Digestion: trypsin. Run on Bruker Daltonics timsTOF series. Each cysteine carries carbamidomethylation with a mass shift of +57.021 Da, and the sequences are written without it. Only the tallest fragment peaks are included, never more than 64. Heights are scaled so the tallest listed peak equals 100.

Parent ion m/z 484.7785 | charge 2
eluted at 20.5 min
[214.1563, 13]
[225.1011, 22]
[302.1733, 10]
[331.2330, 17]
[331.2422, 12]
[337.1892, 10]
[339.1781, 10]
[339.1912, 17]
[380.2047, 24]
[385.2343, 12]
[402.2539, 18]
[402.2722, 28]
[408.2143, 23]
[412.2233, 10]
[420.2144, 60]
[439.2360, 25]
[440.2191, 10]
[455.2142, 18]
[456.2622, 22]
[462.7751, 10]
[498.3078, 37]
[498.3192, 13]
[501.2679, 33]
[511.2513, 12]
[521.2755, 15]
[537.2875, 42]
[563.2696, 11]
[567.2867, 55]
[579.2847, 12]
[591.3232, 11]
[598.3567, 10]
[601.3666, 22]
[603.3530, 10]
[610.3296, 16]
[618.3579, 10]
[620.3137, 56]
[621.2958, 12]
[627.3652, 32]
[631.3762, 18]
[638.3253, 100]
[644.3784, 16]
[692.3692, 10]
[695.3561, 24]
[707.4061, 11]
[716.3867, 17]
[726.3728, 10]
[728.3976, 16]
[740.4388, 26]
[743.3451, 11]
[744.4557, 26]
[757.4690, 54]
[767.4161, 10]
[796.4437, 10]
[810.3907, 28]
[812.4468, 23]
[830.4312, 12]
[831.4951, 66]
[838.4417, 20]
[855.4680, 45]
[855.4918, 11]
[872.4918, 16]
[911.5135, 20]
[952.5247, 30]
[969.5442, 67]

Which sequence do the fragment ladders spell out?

The precursor m/z of 484.7785 at charge 2+ translates to a neutral mass of 967.542 Da.

The y ions, taken from the C-terminus, build up from water plus a proton (19.018):
y ion 331.2330: +312.2152 = a gap consistent with R + R
y ion 402.2722: +71.0392 = A
y ion 631.3762: +229.1040 = a mass that would fit Q + T
y ion 744.4557: +113.0795 = L/I
y ion 831.4951: +87.0394 = S
Subtract the last y ion from the whole peptide (MH+): 137.05 = H

The b series goes from the N-terminus, and its starting value is a proton (1.007):
b2 225.1011: +224.0938 = a mass that would fit H + S
b4 439.2360: +214.1349 = a mass that would fit L/I + T
b5 567.2867: +128.0507 = Q
b6 638.3253: +71.0386 = A
Going from the last b ion to the whole peptide (MH+ minus water): 312.21 = a gap consistent with R + R

Given the precursor mass, the b ion at 439.2360 and the y ion at 631.3762 break bonds that are 101.06 apart: T

Combined: HSLTQA<312.2152>. These steps give only the mass of each gap. Mass does not tell L from I, so L stands for either.

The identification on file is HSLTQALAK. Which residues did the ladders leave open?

312.2152 = LAK (calculated 312.216)
Total: 967.545 Da calculated, 967.542 Da from the precursor.

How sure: 99%
Peak identities:
- y3+, 331.23
- y4+, 402.27
- y6+, 631.38
- y7+, 744.46
- y8+, 831.50
- b2+, 225.10
- b4+, 439.24
- b5+, 567.29
- b6+, 638.33
- b6-H2O+, 620.31
- b6-NH3+, 621.30
- a6+, 610.33
- internal SLT, 302.17